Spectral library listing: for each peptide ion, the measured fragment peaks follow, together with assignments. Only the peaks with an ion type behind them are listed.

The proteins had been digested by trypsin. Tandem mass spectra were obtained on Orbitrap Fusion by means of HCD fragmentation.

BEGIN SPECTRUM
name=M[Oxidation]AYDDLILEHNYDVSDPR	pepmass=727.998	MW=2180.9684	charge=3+
mz,norm. int.,Annotation
155.082,5,b2-CH4SO
158.093,2,y1-NH3
159.114,4,internal-VS-CO
175.120,17,y1
187.109,3,internal-VS
191.086,19,a2
199.182,5,internal-LI-CO
201.124,6,internal-DL-CO
215.140,4,internal-LE-CO
219.081,11,b2
227.177,4,internal-LI
229.120,3,internal-DL
235.109,3,internal-AY
243.134,2,internal-LE
255.147,4,y2-NH3
272.173,100,y2
318.147,3,b3-CH4SO
382.146,5,b3
394.126,4,internal-YDD
851.393,3,y7
965.438,4,y8
982.460,3,y16++
1102.492,4,y9
1231.540,3,y10
1344.621,3,y11
END SPECTRUM
Match confidence: confident, 99%